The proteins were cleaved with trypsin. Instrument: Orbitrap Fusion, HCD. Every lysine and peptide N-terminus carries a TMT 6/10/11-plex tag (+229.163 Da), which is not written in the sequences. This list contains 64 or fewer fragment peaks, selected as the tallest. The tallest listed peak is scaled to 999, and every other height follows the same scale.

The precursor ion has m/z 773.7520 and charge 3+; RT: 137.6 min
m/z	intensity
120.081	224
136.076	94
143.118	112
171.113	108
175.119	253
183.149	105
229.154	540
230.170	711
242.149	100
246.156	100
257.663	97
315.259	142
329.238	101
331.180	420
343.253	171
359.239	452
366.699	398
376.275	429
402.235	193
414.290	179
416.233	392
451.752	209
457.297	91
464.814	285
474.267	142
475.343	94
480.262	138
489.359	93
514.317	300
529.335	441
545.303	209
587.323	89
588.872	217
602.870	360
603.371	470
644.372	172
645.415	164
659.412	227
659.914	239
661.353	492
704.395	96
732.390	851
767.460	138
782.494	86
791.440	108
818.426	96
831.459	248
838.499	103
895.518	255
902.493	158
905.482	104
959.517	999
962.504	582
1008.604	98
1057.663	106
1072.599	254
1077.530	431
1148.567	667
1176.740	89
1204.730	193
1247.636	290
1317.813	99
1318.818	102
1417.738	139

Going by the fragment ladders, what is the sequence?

The neutral mass of the precursor (m/z 773.7520, 3+) is 2318.234 Da.

Series: y; read from: C-terminus; start: water plus a proton (19.018):
y1 175.119: +156.101 = R
y2 246.156: +71.037 = A
y3 359.239: +113.083 = L/I
y4 474.267: +115.028 = D
y5 545.303: +71.036 = A
y6 644.372: +99.069 = V
y7 791.440: +147.068 = F
y8 905.482: +114.042 = N
y9 962.504: +57.022 = G
y10 1077.530: +115.026 = D
y11 1148.567: +71.037 = A
y12 1247.636: +99.069 = V
y14 1417.738: +170.102 = a gap consistent with A + V, or G + L/I
From the final y ion to the whole peptide (MH+): 901.50 = a gap, not read here

b series, N-terminal residue first, counted from a proton (1.007):
b2 457.297: +456.290 = a gap consistent with A + R, or L/I + N, or Q + V, after taking off the terminal +229.16
b3 514.317: +57.020 = G
b4 661.353: +147.036 = M(+15.99)
b5 732.390: +71.037 = A
b6 831.459: +99.069 = V
b7 902.493: +71.034 = A
b8 959.517: +57.024 = G
b9 1072.599: +113.082 = L/I

Putting the steps together: <456.290>GM[+15.9949]AVAGLVADGNFVADLAR. This is not a full sequence. Any L could be I.

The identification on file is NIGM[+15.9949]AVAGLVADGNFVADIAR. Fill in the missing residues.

456.290: [+229.1629]-NI, 456.290 by calculation
Total: 2318.226 Da calculated, 2318.234 Da from the precursor.

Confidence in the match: very strong
Fragment assignments: 959.517 -> b8, 732.390 -> b5, 230.170 -> whole tag, 1148.567 -> y11, 962.504 -> y9, 661.353 -> b4, 359.239 -> y3, 1077.530 -> y10, 514.317 -> b3, 1247.636 -> y12, 895.518 -> b8-CH4SO, 1072.599 -> b9, 175.119 -> y1, 831.459 -> b6, 120.081 -> imm. F, 545.303 -> y5, 644.372 -> y6, 902.493 -> b7, 474.267 -> y4, 1417.738 -> y14, 767.460 -> b6-CH4SO, 143.118 -> int. IG-CO, 171.113 -> int. IG, 791.440 -> y7, 905.482 -> y8, 838.499 -> b7-CH4SO, 242.149 -> int. AVA, 246.156 -> y2, 1008.604 -> b9-CH4SO, 704.395 -> a5, 457.297 -> b2